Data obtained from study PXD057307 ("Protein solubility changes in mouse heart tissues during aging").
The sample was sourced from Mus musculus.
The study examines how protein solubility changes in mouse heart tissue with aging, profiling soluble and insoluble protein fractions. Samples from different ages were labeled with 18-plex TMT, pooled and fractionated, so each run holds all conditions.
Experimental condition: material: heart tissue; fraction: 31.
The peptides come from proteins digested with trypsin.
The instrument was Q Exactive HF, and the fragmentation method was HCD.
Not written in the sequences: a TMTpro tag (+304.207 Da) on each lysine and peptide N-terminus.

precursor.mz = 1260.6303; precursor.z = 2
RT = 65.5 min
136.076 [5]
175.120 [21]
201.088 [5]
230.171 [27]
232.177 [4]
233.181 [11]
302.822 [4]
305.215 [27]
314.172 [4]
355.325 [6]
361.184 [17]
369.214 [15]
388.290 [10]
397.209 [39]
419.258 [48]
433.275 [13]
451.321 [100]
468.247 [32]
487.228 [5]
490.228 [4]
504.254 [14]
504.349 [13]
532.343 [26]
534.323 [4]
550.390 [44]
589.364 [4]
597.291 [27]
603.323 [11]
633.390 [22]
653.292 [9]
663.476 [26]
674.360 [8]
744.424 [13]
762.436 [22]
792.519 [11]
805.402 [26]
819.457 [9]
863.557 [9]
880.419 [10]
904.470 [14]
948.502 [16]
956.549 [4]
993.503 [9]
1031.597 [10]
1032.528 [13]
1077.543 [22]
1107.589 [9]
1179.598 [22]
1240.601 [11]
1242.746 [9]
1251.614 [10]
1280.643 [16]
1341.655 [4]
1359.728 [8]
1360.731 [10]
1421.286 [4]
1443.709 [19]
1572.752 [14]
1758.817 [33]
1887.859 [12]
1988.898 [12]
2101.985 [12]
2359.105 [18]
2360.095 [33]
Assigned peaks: imm. Y = 136.076 | y_1+ = 175.120 | cleaved tag = 305.215 | b_1+ = 419.258 | y_5-NH3+ = 487.228 | y_5+ = 504.254 | a_2+ = 504.349 | b_2+ = 532.343 | y_6+ = 603.323 | b_3+ = 633.390 | y_7+ = 674.360 | b_4-H2O+ = 744.424 | b_4+ = 762.436 | y_8+ = 805.402 | b_5+ = 819.457 | y_9+ = 904.470 | b_6+ = 948.502 | y_10+ = 1032.528 | b_7+ = 1077.543 | y_11+ = 1179.598 | b_8+ = 1240.601 | parent-H2O++ = 1251.614 | y_12+ = 1280.643 | b_9+ = 1341.655 | y_13+ = 1443.709 | y_14+ = 1572.752 | y_16+ = 1758.817 | y_17+ = 1887.859 | y_18+ = 1988.898 | y_19+ = 2101.985
Putative peptide: NLTEGEEYTFQVMAVNSAGR
P(correct): 99%
Alternatives: none found
Mods: only the fixed ones
Elemental formula: C102[13C]7H171N27[15N]2O37S
Error: +6.9 ppm
Matched intensity: 47%
Bonds covered: 16 of 19
Protein match: Titin (Ttn, A2ASS6)
Location: 22815-22834
Organism: Mus musculus
Neutral mass: 2519.246 Da
Order taken from the database: N16-G19